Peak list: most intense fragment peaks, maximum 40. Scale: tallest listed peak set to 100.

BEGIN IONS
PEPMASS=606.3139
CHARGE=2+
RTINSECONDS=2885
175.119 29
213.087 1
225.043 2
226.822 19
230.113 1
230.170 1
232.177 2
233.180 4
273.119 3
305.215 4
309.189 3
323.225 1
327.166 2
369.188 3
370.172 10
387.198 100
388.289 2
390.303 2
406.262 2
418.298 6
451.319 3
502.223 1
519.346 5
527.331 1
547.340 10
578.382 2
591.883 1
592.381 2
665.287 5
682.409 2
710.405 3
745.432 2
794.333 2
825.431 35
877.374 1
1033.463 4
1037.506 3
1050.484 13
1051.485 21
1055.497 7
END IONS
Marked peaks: 175.119 [y1], 213.087 [DP internal], 273.119 [y2-NH3], 305.215 [tag ion], 369.188 [y3-H2O], 370.172 [y3-NH3], 387.198 [y3], 390.303 [a1], 418.298 [b1], 502.223 [y4], 519.346 [a2], 547.340 [b2], 665.287 [y5], 682.409 [a3], 710.405 [b3], 794.333 [y6], 825.431 [b4], 1037.506 [b6]
Candidates, best first:
- [+304.2071]-LEYDPN[+0.9840]R (weak)
- [+304.2071]-IEYDPN[+0.9840]R (weak)

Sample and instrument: enzyme=trypsin. Acquisition instrument: Orbitrap Fusion Lumos.